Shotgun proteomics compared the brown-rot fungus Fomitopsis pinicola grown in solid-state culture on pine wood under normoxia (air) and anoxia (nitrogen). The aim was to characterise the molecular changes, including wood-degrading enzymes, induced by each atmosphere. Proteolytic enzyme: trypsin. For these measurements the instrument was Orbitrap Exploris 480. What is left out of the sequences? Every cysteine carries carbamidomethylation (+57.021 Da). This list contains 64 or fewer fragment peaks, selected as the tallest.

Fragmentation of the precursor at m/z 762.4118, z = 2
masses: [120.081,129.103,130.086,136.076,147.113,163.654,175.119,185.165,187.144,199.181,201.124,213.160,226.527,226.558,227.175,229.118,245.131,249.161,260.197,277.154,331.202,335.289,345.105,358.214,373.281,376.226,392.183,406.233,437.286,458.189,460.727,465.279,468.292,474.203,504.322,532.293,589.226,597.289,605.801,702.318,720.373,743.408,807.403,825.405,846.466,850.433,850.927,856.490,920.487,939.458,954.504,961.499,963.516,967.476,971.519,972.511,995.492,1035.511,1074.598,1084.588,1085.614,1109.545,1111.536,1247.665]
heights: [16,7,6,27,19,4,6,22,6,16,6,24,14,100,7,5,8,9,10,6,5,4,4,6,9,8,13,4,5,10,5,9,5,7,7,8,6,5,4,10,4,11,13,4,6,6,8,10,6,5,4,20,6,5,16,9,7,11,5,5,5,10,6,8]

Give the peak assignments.
m/z 136.076: imm. Y
m/z 213.160: b2
m/z 185.165: a2
m/z 971.519: y9-CH4SO
m/z 392.183: internal-YLD
m/z 807.403: y7
m/z 1035.511: y9
m/z 743.408: y7-CH4SO
m/z 856.490: y8-CH4SO
m/z 532.293: y4
m/z 376.226: b3
m/z 1247.665: y11-CH4SO
m/z 358.214: b3-H2O
m/z 175.119: y1
m/z 920.487: y8
m/z 468.292: y4-CH4SO
m/z 720.373: y6

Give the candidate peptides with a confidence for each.
LVYLDLSSTPLM[Oxidation]R (near certain)

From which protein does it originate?
Uncharacterized protein (FOMPIDRAFT_1138867, S8EN94, Fomitopsis schrenkii), residues 501 to 513.

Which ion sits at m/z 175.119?
The peak at m/z 175.119 is y1: the last residue (R), charge 1+.